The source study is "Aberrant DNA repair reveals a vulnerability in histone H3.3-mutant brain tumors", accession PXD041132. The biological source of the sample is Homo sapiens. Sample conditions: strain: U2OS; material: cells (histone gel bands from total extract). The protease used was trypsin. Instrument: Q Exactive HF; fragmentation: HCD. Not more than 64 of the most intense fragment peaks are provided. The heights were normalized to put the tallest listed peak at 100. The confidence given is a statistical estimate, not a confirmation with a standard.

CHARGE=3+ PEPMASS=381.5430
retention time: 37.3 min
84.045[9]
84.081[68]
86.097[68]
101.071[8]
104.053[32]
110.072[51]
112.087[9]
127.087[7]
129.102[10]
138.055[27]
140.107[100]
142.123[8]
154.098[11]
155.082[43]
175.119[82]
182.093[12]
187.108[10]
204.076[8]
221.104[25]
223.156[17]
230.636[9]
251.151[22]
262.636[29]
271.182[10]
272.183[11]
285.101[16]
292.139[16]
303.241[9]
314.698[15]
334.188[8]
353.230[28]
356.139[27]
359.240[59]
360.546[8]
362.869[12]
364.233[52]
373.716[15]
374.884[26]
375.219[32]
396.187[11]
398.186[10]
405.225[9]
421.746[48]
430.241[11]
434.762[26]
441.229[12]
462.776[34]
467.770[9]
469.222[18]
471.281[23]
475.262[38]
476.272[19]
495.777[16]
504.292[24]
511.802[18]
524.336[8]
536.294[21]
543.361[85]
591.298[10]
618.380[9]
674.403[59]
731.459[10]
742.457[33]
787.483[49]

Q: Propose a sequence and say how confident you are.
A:
1) AM[Oxidation]HLMK[Propionyl]K[Propionyl]R (prob. 0.90)

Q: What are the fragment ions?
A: imm L/I = 86.097 | imm M = 104.053 | imm H = 110.072 | imm R-NH3 = 112.087 | b2-CH4SO = 155.082 | y1 = 175.119 | y3^2+ = 272.183 | b3-CH4SO = 292.139 | b3 = 356.139 | y2 = 359.240 | int. M[Oxidation]HL = 398.186 | b4-CH4SO = 405.225 | a4 = 441.229 | y6^2+ = 462.776 | b4 = 469.222 | y7-CH4SO^2+ = 504.292 | y7^2+ = 536.294 | y3 = 543.361 | y4 = 674.403 | y5 = 787.483

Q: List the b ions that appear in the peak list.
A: b3 and b4.